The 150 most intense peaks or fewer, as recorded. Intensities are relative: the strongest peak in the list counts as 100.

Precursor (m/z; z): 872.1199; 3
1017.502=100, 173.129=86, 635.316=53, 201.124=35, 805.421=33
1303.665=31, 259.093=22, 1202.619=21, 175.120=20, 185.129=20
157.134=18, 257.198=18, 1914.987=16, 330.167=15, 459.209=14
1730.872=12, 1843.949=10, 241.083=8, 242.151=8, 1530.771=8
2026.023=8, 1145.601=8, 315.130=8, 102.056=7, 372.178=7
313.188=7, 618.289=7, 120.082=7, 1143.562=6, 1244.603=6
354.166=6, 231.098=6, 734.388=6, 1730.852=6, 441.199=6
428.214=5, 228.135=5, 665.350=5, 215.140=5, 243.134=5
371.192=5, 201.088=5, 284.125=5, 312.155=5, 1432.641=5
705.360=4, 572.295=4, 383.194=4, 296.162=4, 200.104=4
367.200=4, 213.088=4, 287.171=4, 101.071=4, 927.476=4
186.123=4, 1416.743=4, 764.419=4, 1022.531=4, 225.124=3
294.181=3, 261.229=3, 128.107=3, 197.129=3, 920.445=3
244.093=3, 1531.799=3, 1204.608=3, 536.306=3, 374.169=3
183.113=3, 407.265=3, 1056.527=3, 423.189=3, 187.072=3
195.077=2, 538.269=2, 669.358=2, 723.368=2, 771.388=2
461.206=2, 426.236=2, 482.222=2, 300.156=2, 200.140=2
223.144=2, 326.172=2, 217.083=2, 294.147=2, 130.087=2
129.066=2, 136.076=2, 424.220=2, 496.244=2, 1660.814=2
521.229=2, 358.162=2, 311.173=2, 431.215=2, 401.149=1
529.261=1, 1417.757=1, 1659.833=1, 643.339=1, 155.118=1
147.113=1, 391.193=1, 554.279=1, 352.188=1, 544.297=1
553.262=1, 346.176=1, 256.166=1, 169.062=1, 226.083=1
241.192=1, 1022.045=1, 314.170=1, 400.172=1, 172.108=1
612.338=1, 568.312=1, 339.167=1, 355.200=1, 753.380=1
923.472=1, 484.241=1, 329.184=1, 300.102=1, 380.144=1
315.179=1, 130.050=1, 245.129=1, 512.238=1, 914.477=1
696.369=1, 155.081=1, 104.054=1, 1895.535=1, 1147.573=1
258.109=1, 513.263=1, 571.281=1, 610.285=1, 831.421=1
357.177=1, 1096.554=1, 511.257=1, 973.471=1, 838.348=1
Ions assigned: 175.120 y1, 391.193 y3, 538.269 y4, 635.316 y5, 734.388 y6, 805.421 y7, 920.445 y8, 1017.502 y9, 1145.601 y10, 1202.619 y11, 1303.665 y12, 1416.743 y13, 1659.833 y15, 1730.872 y16, 1843.949 y17, 1914.987 y18, 201.124 b2, 330.167 b3, 459.209 b4, 572.295 b5, 771.388 b7, 374.169 y3-NH3, 618.289 y5-NH3, 643.339 y12-H2O++, 2026.023 y19-NH3, 183.113 b2-H2O, 312.155 b3-H2O, 441.199 b4-H2O, 554.279 b5-H2O, 753.380 b7-H2O, 173.129 a2, 431.215 a4, 544.297 a5, 157.134 internal-AL-CO, 172.108 internal-QA-CO, 185.129 internal-AL, 186.123 internal-GK, 187.072 internal-DA, 197.129 internal-VP, 200.104 internal-QA, 200.140 internal-NL-CO, 201.088 internal-AE, 213.088 internal-PD, 215.140 internal-LT, 217.083 internal-TD, 225.124 internal-IE-H2O, 226.083 internal-EN-H2O, 228.135 internal-NL, 231.098 internal-EE-CO, 241.083 internal-EE-H2O, 242.151 internal-LQ, 243.134 internal-IE, 244.093 internal-EN, 245.129 internal-PF, 256.166 internal-ALA, 259.093 internal-EE, 284.125 internal-PDA, 287.171 internal-TGK, 296.162 internal-LAE-H2O, 311.173 internal-NLT-H2O, 313.188 internal-LQA, 314.170 internal-LAE, 315.130 internal-AEN, 329.184 internal-NLT, 339.167 internal-ENL-H2O, 346.176 internal-PFT, 354.166 internal-IEE-H2O, 357.177 internal-ENL, 371.192 internal-ELQ, 372.178 internal-IEE, 383.194 internal-PDAV, 428.214 internal-LAEN, 461.206 internal-PFTD, 101.071 imm. Q, 102.056 imm. E, 120.082 imm. F, 1417.757 y13 isotope
What it could be:
- SIEELQALAENLTGKPDAVPFTDR [high]
Modifications: none | Error: +3.5 ppm | Matched intensity: 81% | Cleavages seen: 20 of 23 | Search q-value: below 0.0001 | Source protein: Citrate lyase alpha chain (citF, A0AAE6IU37) | Location: 472-495 | Neutral mass: 2613.338 Da | Residues whose order the peaks leave open: S1-I2, E10-N11, T22-D23

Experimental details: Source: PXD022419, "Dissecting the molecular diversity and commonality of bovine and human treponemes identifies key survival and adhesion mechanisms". Recorded for this sample: material: cell pellet. The proteins were cleaved with trypsin. Instrument used: Q Exactive.